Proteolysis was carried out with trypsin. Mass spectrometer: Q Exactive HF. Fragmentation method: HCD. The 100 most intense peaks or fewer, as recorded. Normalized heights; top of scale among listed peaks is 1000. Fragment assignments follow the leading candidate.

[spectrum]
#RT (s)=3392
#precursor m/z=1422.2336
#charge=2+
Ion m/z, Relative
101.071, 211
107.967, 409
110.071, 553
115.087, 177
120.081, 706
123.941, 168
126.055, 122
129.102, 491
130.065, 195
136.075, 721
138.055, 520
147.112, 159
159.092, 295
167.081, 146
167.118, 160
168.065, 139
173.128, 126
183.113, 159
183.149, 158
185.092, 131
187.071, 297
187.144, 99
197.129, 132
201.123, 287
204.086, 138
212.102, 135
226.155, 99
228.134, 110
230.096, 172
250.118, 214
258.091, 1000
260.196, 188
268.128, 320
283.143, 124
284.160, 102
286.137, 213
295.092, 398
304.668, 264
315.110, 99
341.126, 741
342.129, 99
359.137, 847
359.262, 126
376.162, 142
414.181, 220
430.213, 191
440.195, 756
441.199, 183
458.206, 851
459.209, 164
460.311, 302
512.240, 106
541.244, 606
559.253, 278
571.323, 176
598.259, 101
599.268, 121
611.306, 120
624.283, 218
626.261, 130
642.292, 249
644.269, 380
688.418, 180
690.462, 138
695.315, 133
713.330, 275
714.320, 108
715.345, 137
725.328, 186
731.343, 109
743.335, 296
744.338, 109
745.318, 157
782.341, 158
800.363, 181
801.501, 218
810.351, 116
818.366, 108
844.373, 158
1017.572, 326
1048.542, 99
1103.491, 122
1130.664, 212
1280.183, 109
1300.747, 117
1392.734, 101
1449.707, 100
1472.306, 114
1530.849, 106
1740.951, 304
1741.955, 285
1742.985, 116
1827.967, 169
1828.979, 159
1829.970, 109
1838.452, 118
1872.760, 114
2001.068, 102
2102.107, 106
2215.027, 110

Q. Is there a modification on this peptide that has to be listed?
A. Yes, specifically carbamidomethylation on C5 and succinylation on K22.

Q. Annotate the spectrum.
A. 129.102 -> y1-H2O | 147.112 -> y1 | 187.071 -> b2 | 260.196 -> y2 | 268.128 -> b3-H2O | 286.137 -> b3 | 359.262 -> y3 | 460.311 -> y4 | 626.261 -> b6-H2O | 644.269 -> b6 | 688.418 -> y5 | 725.328 -> b7-H2O | 743.335 -> b7 | 744.338 -> b7+i | 801.501 -> y6 | 844.373 -> b8 | 1017.572 -> y8 | 1103.491 -> b11 | 1130.664 -> y9 | 1300.747 -> y11 | 1740.951 -> y15 | 1741.955 -> y15+i | 1827.967 -> y16 | 1828.979 -> y16+i | 1829.970 -> y16+2i

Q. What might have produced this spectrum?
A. {"GEVPC[Carbamidomethyl]TVTTASPLDDAVLSELK[Succinyl]TVLK": "99%"}

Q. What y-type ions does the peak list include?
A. y1, y2, y3, y4, y5, y6, y8, y9, y11, y15 and y16.

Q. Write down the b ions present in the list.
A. b2, b3, b6, b7, b8 and b11.

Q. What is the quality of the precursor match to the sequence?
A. m/z (calc) = 1422.2334; error = +0.2 ppm.